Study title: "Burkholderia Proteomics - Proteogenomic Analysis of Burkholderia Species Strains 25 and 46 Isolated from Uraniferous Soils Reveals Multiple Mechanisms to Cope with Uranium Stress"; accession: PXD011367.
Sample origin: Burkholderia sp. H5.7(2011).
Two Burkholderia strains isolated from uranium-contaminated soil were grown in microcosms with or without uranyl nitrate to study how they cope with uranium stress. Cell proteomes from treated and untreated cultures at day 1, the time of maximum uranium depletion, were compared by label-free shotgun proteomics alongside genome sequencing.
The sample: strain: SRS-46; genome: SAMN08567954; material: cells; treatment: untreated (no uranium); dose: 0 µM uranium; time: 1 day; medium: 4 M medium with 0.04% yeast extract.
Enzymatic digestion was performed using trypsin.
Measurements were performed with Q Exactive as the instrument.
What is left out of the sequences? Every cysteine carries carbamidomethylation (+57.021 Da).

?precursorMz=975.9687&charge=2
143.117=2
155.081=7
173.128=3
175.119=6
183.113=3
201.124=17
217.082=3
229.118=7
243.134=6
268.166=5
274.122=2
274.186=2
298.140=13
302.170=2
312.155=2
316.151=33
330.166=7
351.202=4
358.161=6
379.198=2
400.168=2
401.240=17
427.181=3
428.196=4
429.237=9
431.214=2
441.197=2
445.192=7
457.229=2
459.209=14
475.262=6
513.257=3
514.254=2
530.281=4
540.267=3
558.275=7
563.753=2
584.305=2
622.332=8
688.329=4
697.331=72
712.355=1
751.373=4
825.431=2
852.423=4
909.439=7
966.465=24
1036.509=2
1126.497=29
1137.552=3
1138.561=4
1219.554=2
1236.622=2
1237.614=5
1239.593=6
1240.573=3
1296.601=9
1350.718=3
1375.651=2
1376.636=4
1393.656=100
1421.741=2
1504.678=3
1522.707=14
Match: VTDIEPGLCGGTEFSNVR
Estimated confidence: confident
Chemical formula: C82H131N23O30S
Theoretical neutral mass: 1949.9153 Da
Precursor error: +3.9 ppm
Intensity explained: 88%
Residues the ladder does not order: V1-T2, S15-N16
Annotated peaks:
155.081	int(PG)
173.128	a2
175.119	y1
183.113	b2-H2O
201.124	b2
217.082	int(TD)
229.118	int(DI)
243.134	int(IE)
268.166	int(PGL)
274.122	int(LC)
274.186	y2
298.140	b3-H2O
312.155	int(TDI-H2O)
316.151	b3
330.166	int(TDI)
358.161	int(DIE)
401.240	a4
428.196	int(PGLC)
429.237	b4
459.209	int(TDIE)
475.262	y4
530.281	a5
540.267	b5-H2O
558.275	b5
563.753	y10++
622.332	y5
688.329	y13-H2O++
697.331	y13++
712.355	b7
751.373	y6
825.431	b8
852.423	y7
909.439	y8
966.465	y9
1126.497	y10
1296.601	y12
1375.651	y13-H2O
1376.636	y13-NH3
1393.656	y13
1504.678	y14-H2O
1522.707	y14